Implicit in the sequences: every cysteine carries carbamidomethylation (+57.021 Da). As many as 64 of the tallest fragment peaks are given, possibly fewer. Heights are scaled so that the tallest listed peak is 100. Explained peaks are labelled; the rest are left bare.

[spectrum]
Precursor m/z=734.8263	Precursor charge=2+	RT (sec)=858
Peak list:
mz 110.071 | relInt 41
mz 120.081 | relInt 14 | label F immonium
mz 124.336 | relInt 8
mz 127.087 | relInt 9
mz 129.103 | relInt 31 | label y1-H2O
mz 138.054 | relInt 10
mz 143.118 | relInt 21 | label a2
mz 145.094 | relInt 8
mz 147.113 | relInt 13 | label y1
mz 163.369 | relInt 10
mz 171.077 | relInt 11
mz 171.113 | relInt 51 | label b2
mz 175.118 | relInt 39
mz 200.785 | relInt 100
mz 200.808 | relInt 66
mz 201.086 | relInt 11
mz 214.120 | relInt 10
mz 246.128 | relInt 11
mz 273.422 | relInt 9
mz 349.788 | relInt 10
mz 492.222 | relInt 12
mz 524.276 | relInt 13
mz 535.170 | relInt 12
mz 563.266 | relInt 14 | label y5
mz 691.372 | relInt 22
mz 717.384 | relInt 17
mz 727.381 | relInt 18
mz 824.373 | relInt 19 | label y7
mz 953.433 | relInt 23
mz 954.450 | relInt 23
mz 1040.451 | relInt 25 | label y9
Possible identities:
* VAEESENFAEESK, probability 99%
PTMs: none | Molecular formula: C61H93N15O27 | Monoisotopic mass: 1467.6365 Da | Mass error: +1.0 ppm | Share of listed intensity explained: 28% | Bonds covered: 5 of 12 | Measured neutral mass: 1467.638 Da

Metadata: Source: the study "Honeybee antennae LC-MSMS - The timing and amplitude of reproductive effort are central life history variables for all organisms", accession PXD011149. This sample is of Apis mellifera origin. Peptides were produced with trypsin as the protease. Tandem mass spectra were obtained on Q Exactive.